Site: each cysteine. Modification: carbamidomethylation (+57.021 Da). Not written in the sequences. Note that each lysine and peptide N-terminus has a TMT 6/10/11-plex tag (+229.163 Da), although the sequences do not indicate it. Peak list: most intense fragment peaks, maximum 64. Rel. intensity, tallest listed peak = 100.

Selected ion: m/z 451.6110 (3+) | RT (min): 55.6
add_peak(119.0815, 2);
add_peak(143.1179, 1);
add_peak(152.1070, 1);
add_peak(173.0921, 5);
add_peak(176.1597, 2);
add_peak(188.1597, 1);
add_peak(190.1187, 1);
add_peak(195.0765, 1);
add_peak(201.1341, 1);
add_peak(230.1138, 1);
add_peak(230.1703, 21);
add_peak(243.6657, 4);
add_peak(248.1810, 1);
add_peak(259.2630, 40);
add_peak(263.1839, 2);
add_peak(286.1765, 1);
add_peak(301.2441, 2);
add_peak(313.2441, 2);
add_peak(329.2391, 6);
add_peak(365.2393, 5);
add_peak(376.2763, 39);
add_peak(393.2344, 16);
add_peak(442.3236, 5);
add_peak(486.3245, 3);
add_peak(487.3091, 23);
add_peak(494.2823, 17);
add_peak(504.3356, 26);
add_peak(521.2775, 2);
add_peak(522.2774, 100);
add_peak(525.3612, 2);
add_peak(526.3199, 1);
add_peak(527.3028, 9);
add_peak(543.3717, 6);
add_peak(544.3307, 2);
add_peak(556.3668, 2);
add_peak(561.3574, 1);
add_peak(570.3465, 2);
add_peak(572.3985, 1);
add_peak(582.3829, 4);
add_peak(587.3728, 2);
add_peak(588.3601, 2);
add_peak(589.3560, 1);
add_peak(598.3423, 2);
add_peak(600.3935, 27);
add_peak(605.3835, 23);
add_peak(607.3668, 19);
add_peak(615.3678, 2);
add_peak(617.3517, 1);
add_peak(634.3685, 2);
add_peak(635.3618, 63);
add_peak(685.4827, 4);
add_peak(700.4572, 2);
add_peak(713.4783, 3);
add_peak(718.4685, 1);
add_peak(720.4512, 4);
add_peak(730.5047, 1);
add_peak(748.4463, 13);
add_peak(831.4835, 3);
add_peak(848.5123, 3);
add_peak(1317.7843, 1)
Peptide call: YELLTQK
Assignment confidence: 99%
Modifications: only the fixed ones; Molecular formula: C57[13C]8H107N11[15N]2O17; Mass error: -0.4 ppm; Explained intensity: 71%; Backbone bonds with an ion: 6 of 6; Protein match: Foldase protein PrsA (prsA, P24327); Organism: Bacillus subtilis; Neutral mass: 1351.811 Da
Peaks accounted for: 376.2763: y1 | 504.3356: y2 | 605.3835: y3 | 718.4685: y4 | 393.2344: b1 | 522.2774: b2 | 635.3618: b3 | 748.4463: b4 | 486.3245: y2-18 | 487.3091: y2-17 | 587.3728: y3-18 | 588.3601: y3-17 | 700.4572: y4-18 | 617.3517: b3-18 | 831.4835: b5-18 | 365.2393: a1 | 494.2823: a2 | 607.3668: a3 | 720.4512: a4 | 230.1138: internal TQ | 230.1703: whole tag

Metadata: The sample was prepared from Bacillus subtilis PY79. Protease: trypsin. Tandem mass spectra were obtained on Orbitrap Fusion.